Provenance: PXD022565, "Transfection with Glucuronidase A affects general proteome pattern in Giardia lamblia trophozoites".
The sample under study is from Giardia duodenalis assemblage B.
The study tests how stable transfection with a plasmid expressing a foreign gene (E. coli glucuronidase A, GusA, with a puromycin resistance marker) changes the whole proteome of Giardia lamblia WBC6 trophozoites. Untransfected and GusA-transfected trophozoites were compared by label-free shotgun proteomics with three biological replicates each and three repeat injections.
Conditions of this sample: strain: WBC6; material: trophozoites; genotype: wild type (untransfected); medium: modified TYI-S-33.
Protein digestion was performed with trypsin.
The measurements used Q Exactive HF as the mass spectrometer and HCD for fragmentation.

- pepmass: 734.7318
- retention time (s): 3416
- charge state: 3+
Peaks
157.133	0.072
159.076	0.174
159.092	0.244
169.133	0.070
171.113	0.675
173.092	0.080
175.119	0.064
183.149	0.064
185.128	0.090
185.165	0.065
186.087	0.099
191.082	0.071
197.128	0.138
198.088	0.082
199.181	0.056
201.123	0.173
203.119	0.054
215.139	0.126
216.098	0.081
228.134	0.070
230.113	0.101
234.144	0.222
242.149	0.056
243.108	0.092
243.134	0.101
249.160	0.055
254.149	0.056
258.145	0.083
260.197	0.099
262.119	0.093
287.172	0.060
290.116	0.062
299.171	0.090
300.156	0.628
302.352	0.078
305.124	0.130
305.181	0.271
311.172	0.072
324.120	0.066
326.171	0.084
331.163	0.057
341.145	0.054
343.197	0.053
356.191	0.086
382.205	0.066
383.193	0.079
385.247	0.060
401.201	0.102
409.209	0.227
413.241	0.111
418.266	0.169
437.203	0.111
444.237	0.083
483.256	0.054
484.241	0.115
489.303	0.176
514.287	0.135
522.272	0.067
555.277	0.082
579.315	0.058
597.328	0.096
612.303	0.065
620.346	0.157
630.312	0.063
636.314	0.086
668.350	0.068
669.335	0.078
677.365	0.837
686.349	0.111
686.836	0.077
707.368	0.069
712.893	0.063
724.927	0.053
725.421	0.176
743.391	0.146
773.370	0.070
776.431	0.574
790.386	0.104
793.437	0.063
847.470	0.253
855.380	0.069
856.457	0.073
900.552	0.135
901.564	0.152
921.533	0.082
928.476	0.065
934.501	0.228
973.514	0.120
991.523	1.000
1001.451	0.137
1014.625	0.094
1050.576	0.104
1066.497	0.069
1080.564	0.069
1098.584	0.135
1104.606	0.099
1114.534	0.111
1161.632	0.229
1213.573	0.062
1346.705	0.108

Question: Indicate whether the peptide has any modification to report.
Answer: Modifications to report: none.

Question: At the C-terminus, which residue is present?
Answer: Lysine [K].

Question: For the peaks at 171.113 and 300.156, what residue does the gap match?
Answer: It works out to 129.043, which fits glutamate (E) (residue mass 129.043).

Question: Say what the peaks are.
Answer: 234.144 [y2 +SK], 305.181 [y3 +A], 418.266 [y4 +L], 489.303 [y5 +A], 620.346 [y6 +M], 677.365 [y7 +G], 776.431 [y8 +V], 847.470 [y9 +A], 934.501 [y10 +S], 991.523 [y11 +G], 1104.606 [y12 +I], 1161.632 [y13 +G], 1346.705 [y15 +GQ], 171.113 [b2 +GI], 300.156 [b3 +E], 413.241 [b4 +I], 514.287 [b5 +T], 743.391 [b8 +TGA], 1098.584 [b12], 287.172 [y3-H2O], 201.123 [y4-NH3²⁺], 973.514 [y11-H2O], 597.328 [b6-H2O], 1080.564 [b12-H2O], 385.247 [a4], 157.133 [internal AL-CO], 159.076 [internal TG], 185.128 [internal AL], 186.087 [internal GQ], 197.128 [internal IT-H2O], 198.088 [internal GSA-H2O], 215.139 [internal IT], 216.098 [internal GSA], 228.134 [internal GIG], 230.113 [internal TGA], 242.149 [internal GAL], 243.108 [internal GQG], 243.134 [internal IE], 258.145 [internal IGS], 299.171 [internal LGQ], 331.163 [internal TTGA], 343.197 [internal TGAL], 356.191 [internal LGQG]

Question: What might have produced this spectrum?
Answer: GIEITTGALGQGIGSAVGMALASK 0.99